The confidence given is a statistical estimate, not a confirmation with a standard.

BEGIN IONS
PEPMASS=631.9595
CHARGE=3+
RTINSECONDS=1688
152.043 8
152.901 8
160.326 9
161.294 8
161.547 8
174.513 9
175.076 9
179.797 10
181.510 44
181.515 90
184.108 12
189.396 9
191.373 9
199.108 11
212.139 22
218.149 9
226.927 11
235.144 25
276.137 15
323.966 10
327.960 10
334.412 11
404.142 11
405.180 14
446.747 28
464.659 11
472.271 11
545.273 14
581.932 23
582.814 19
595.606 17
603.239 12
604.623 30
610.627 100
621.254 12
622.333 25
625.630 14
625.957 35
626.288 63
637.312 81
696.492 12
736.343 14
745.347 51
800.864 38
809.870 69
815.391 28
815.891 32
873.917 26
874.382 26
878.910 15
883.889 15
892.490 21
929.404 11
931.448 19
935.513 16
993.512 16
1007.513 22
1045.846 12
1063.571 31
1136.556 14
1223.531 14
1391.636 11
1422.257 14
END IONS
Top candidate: M(+15.99)KETDHEDELREAFK - 99%
Mods: oxidation on M1
Calculated mass: 1892.8574 Da
Precursor mass error: -0.4 ppm
Share of listed intensity explained: 44%
Bonds covered: 8 of 14
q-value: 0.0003
Taxon: Chlamydomonas reinhardtii
Order not shown by the fragments: T4-D5, E9-F14
Identified fragments:
212.139 b2-CH4SO
276.137 b2
405.180 b3
446.747 y7++
603.239 b5-H2O
610.627 precursor-CH4SO+++
621.254 b5
625.957 precursor-H2O+++
626.288 precursor-NH3+++
637.312 y10++
736.343 y12-H2O++
745.347 y12++
809.870 y13++
873.917 y14++
874.382 b14++
892.490 y7
1007.513 y8
1136.556 y9

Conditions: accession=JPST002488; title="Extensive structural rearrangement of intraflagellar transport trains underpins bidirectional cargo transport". Organism of origin: Chlamydomonas reinhardtii. Sample details: strain: CC-4422 (dhc1b-3, mt+); genotype: dhc1b-3 temperature-sensitive dynein-2 heavy chain mutant; material: cilia; treatment: 34 °C for 10 hours, in situ DSSO cross-linking; medium: Tris-acetate-phosphate (TAP); extract: DSSO cross-linked peptides, size exclusion chromatography fraction; fraction: SEC B12. The proteins had been digested by trypsin. Measured on Orbitrap Eclipse.